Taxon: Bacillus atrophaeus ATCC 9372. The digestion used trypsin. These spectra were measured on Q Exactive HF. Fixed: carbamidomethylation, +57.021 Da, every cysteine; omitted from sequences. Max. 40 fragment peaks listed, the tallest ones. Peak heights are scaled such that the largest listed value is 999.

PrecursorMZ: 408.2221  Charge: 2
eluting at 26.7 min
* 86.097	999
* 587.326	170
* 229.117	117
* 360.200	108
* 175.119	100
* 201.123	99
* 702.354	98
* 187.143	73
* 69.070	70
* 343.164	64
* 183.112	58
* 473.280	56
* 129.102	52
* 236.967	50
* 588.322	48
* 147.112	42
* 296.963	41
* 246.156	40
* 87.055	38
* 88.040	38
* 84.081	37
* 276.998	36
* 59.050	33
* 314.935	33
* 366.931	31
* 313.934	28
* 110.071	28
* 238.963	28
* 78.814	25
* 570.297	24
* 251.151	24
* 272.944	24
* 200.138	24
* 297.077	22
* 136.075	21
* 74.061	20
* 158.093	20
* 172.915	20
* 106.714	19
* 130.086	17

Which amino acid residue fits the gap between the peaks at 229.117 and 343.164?
The separation is 114.047, consistent with asparagine (N) at residue mass 114.043.

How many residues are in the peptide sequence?
7 residues in total.

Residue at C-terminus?
R, that is, arginine.

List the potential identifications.
IDNLNAR
Match probability: 0.99

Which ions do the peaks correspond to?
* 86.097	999 imm L/I
* 587.326	170 y5
* 229.117	117 b2
* 360.200	108 y3
* 175.119	100 y1
* 201.123	99 a2
* 702.354	98 y6
* 187.143	73 unknown
* 69.070	70 unknown
* 343.164	64 b3
* 183.112	58 unknown
* 473.280	56 y4
* 129.102	52 unknown
* 236.967	50 unknown
* 588.322	48 unknown
* 147.112	42 unknown
* 296.963	41 unknown
* 246.156	40 y2
* 87.055	38 imm N
* 88.040	38 imm D
* 84.081	37 unknown
* 276.998	36 unknown
* 59.050	33 unknown
* 314.935	33 unknown
* 366.931	31 unknown
* 313.934	28 unknown
* 110.071	28 unknown
* 238.963	28 unknown
* 78.814	25 unknown
* 570.297	24 unknown
* 251.151	24 unknown
* 272.944	24 unknown
* 200.138	24 unknown
* 297.077	22 unknown
* 136.075	21 unknown
* 74.061	20 unknown
* 158.093	20 y1-NH3
* 172.915	20 unknown
* 106.714	19 unknown
* 130.086	17 unknown

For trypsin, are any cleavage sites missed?
No missed sites.